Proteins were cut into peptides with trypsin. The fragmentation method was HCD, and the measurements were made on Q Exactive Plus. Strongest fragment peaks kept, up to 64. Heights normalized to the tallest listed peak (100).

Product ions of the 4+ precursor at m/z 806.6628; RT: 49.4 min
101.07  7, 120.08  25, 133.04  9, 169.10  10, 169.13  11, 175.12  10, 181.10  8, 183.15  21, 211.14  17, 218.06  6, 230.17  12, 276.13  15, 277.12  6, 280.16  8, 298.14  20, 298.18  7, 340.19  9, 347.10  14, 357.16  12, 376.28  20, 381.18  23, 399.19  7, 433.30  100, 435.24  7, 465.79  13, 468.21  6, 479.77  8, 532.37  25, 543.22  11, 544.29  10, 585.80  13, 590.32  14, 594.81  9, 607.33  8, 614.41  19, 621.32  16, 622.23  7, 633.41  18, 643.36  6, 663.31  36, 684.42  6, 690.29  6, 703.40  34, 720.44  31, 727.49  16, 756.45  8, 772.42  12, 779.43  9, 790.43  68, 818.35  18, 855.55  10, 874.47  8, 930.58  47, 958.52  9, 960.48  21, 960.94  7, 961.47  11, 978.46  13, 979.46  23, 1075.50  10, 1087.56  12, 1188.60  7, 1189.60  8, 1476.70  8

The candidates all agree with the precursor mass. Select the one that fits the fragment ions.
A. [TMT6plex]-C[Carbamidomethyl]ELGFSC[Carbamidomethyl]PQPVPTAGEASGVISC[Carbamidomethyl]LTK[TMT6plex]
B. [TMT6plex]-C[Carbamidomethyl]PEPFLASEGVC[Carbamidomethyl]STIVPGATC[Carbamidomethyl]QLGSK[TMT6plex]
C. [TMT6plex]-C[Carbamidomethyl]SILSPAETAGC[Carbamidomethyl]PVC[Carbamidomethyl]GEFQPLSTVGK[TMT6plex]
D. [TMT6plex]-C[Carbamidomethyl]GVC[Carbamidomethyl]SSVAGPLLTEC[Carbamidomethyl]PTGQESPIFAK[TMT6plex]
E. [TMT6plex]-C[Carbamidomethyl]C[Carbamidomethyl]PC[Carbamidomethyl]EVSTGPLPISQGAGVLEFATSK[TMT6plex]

Option C, [TMT6plex]-C[Carbamidomethyl]SILSPAETAGC[Carbamidomethyl]PVC[Carbamidomethyl]GEFQPLSTVGK[TMT6plex]. How many b and y ions match? 2 for A, 2 for B, 15 for C, 3 for D and 1 for E.

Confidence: 99%
Ion assignments:
- 376.28: y1
- 433.30: y2
- 532.37: y3
- 633.41: y4
- 720.44: y5
- 930.58: y7
- 465.79: y7^2+
- 874.47: y14^2+
- 590.32: b3
- 703.40: b4
- 790.43: b5
- 958.52: b7
- 1087.56: b8
- 1188.60: b9
- 1476.70: b12
- 772.42: b5-18
- 169.10: int PA
- 183.15: int PL-28
- 211.14: int PL
- 218.06: int GC[Carbamidomethyl]
- 276.13: int FQ
- 277.12: int EF
- 280.16: int LSP-18
- 298.14: int PAE
- 298.18: int LSP
- 347.10: int C[Carbamidomethyl]GE
- 357.16: int C[Carbamidomethyl]PV
- 399.19: int PAET
- 543.22: int PVC[Carbamidomethyl]GE
- 690.29: int PVC[Carbamidomethyl]GEF
- 101.07: immonium Q
- 120.08: immonium F
- 133.04: immonium C(cam)
- 230.17: tag ion
- 1189.60: b9 iso1